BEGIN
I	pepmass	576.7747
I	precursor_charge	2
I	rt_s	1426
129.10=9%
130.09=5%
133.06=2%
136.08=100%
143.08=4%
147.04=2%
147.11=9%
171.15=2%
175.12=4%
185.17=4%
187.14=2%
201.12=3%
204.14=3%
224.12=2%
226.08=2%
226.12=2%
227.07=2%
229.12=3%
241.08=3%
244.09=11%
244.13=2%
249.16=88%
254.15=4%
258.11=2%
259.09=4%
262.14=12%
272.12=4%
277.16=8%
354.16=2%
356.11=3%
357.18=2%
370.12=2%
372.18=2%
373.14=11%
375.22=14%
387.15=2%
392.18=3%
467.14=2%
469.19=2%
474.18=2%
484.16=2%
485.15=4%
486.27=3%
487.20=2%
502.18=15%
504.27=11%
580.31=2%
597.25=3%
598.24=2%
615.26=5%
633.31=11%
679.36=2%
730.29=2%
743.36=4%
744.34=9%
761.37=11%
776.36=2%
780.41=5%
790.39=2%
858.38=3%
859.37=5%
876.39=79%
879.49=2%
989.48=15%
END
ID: YIDQEELN[Deamidated]K
Estimated probability: 0.99
Could also be: none
Molecular formula: C50H77N11O20 | Calculated monoisotopic mass: 1151.5346 Da | Mass error: +0.2 ppm | Explained intensity: 84% | Cleavages seen: 8 of 8 | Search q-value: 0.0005
Annotation: 147.11: y1+, 262.14: y2+, 375.22: y3+, 504.27: y4+, 633.31: y5+, 761.37: y6+, 876.39: y7+, 989.48: y8+, 277.16: b2+, 392.18: b3+, 129.10: y1-H2O+, 130.09: y1-NH3+, 244.13: y2-H2O+, 743.36: y6-H2O+, 744.34: y6-NH3+, 858.38: y7-H2O+, 859.37: y7-NH3+, 249.16: a2+, 201.12: int(ID-CO), 229.12: int(ID), 241.08: int(EE-H2O), 244.09: int(DQ), 258.11: int(QE), 259.09: int(EE), 354.16: int(EEL-H2O), 357.18: int(IDQ), 372.18: int(EEL), 373.14: int(DQE), 487.20: int(EELN[Deamidated]), 502.18: int(DQEE), 136.08: immonium Y

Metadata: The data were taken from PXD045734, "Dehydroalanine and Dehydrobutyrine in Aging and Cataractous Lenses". The sample was sourced from Homo sapiens. Sample conditions: material: lens fiber cells; extract: urea-insoluble fraction. Proteins were digested with trypsin. MS/MS on Q Exactive, fragmentation by HCD.